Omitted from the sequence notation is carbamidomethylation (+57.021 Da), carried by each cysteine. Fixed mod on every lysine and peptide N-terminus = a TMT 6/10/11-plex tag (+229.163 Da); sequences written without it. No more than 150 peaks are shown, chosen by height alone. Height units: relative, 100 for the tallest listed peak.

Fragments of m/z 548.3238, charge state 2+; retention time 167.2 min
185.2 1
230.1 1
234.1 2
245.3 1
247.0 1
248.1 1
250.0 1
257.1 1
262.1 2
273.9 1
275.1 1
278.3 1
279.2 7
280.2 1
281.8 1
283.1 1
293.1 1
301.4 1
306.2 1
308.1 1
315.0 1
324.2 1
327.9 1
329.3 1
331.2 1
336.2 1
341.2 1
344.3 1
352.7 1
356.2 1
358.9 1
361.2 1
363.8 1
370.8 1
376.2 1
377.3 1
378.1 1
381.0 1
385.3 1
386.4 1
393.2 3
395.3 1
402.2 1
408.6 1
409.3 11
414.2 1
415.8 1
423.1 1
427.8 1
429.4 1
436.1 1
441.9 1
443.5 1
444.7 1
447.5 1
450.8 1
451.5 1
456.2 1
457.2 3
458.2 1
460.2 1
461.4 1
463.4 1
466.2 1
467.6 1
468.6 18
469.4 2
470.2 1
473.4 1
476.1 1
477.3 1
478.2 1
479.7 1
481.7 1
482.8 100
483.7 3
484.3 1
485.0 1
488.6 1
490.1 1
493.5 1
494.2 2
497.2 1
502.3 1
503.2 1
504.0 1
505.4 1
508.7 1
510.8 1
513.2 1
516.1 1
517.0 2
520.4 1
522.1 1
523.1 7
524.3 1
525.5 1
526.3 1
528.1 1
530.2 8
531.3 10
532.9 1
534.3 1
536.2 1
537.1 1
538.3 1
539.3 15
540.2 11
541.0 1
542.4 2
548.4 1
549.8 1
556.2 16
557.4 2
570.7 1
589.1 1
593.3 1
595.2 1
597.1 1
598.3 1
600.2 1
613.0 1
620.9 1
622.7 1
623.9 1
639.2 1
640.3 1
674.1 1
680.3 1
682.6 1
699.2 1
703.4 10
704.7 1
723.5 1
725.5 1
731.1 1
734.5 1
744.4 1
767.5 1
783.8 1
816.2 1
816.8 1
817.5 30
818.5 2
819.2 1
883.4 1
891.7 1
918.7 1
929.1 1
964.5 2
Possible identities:
1. VGAVFNFL, probability 0.99
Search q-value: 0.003
Source protein: Coatomer subunit gamma (PAPYR_2264, A0ABQ8UPY7)
Residues: 472-479
Taxon: Paratrimastix pyriformis
Residues the ladder does not order: V1-A3, F7-L8
What each peak is: [(262.1, "y2-NH3"), (279.2, "y2"), (393.2, "y3"), (457.2, "b3"), (458.2, "b3 M+1"), (523.1, "y4-NH3"), (539.3, "precursor-H2O^2+"), (540.2, "y4"), (556.2, "b4"), (703.4, "b5"), (817.5, "b6"), (818.5, "b6 M+1")]

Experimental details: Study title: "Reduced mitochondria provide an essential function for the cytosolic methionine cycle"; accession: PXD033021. The material is from Paratrimastix pyriformis. Sample details: material: cells; tmt channels: differential centrifugation subcellular fractions (LOPIT). Proteolytic enzyme: trypsin. Precursors were fragmented using CID; instrument: Orbitrap Fusion. Expect fragment mass errors of up to 0.5 m/z.